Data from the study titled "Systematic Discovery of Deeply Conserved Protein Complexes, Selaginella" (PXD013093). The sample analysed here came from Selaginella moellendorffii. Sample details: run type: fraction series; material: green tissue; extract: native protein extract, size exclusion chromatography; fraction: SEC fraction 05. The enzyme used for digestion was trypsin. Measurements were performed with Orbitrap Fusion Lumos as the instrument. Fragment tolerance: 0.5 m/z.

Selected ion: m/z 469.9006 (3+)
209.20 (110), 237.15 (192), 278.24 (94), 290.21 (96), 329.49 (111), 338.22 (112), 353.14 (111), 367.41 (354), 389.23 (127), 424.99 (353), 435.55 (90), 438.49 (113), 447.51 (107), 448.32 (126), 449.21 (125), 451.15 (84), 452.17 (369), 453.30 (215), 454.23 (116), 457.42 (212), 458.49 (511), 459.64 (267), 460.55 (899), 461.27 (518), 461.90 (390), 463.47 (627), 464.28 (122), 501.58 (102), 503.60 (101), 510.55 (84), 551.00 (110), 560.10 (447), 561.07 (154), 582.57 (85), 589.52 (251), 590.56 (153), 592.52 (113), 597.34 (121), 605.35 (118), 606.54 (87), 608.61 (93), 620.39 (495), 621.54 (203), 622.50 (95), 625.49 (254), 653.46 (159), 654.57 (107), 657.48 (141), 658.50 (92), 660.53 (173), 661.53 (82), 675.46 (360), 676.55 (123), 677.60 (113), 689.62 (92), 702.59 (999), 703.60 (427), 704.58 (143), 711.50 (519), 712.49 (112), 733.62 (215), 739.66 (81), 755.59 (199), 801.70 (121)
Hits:
  KQESFIDGNVDR, 99%
Formula: C59H94N18O22
Calculated monoisotopic mass: 1406.6790 Da
Bonds covered: 5 of 11
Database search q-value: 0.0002
Observed mass: 1406.680 Da
Order not shown by the fragments: K1-F5, G8-N9, D11-R12
Fragment matches: [(620.39, "b5"), (560.10, "b10^2"), (675.46, "y6"), (367.41, "b6^2"), (424.99, "b7^2"), (733.62, "b6"), (621.54, "b5 isotope"), (389.23, "y3"), (676.55, "y6 isotope"), (338.22, "y6^2"), (290.21, "y2"), (510.55, "b9^2")]